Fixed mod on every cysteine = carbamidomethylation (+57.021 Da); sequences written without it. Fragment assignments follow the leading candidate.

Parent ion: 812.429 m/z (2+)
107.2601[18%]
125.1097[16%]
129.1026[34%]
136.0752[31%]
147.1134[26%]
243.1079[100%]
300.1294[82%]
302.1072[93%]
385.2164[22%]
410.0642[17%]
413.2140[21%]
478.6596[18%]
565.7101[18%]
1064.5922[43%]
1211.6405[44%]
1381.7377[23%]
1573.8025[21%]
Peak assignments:
243.1079 b2
300.1294 b3
1211.6405 y10
129.1026 y1-H2O
136.0752 Y immonium
147.1134 y1
1381.7377 y12
385.2164 a4
413.2140 b4
What it could be:
1. NQGLFSQVQQLYAK (90%)
Modifications: none | Intensity explained: 61% | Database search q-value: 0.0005 | Neutral mass: 1622.843 Da

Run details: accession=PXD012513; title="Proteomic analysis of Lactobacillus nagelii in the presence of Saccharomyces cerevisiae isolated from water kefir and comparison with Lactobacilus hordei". Conditions of this sample: organism: Liquorilactobacillus hordei; strain: TMW 1.1822; material: whole culture cells; treatment: none (single culture); time: 10 hour; medium: water kefir medium. The protein sample was treated with trypsin for digestion. Fragmentation was carried out by HCD, with Q Exactive HF as the instrument.